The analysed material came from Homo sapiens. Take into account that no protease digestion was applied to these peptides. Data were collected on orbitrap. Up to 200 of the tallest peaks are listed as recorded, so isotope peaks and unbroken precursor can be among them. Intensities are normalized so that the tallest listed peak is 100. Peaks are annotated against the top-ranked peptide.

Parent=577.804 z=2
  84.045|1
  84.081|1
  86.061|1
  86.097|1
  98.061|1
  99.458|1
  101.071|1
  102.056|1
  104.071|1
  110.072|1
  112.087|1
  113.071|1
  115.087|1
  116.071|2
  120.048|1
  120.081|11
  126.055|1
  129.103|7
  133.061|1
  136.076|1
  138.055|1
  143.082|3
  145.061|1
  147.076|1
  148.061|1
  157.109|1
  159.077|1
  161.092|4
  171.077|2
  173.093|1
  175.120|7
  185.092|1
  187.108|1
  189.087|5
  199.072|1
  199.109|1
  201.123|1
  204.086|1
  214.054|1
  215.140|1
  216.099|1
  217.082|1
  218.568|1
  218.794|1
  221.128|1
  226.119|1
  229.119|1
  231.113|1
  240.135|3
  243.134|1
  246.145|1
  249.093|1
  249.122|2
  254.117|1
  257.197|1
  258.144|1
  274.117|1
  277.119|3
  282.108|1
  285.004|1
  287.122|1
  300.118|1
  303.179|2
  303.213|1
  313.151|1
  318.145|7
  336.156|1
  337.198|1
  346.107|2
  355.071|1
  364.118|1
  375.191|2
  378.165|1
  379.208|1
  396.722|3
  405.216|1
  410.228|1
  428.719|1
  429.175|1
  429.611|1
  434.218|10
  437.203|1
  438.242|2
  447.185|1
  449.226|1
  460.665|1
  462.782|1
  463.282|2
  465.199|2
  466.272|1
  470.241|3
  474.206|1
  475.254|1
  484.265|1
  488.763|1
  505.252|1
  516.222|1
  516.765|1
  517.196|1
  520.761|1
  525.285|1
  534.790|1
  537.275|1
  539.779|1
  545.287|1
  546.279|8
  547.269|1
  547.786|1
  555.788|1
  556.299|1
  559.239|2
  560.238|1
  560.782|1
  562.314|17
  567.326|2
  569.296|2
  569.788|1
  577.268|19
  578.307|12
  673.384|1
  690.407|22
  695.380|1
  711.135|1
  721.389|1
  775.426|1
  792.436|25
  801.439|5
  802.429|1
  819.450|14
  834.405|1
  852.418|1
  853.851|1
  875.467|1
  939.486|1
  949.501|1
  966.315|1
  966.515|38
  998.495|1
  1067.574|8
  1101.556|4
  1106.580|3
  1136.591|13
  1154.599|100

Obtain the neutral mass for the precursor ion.
Taking the proton mass 1.00728 off the m/z and then multiplying by 2 gives 1153.593 Da.

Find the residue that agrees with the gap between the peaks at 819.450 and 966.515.
The gap equals 147.065 and corresponds to phenylalanine (F), which has a residue mass of 147.068.

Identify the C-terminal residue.
Arginine, i.e. R.

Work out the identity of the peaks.
y1 at 175.120, y2 at 303.179, y3 at 434.218, y4 at 562.314, y5 at 690.407, y6 at 819.450, y6++ at 410.228, y7 at 966.515, y8 at 1067.574, b2 at 189.087, b3 at 336.156, b4 at 465.199, b6 at 721.389, y1-H2O at 157.109, y4-NH3 at 545.287, y5-NH3 at 673.384, y5-NH3++ at 337.198, y6-H2O at 801.439, y6-NH3 at 802.429, y7-NH3 at 949.501, y7-NH3++ at 475.254, y8-H2O++ at 525.285, b2-H2O at 171.077, b3-H2O at 318.145, b4-H2O at 447.185, a2 at 161.092, a4 at 437.203, prec-NH3++ at 569.296, prec at 1154.599, internal-TF-CO at 221.128, internal-TF-H2O at 231.113, internal-EK-H2O at 240.135, internal-TF at 249.122, internal-KK at 257.197, internal-EK at 258.144, internal-FE at 277.119, internal-TFE at 378.165, internal-FEK at 405.216, imm(E-H2O) at 84.045, imm(K-NH3) at 84.081, imm(Q) at 101.071, imm(E) at 102.056, imm(R-NH3) at 112.087, imm(F) at 120.081

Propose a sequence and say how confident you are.
STFEKKMQR
Confidence: 99%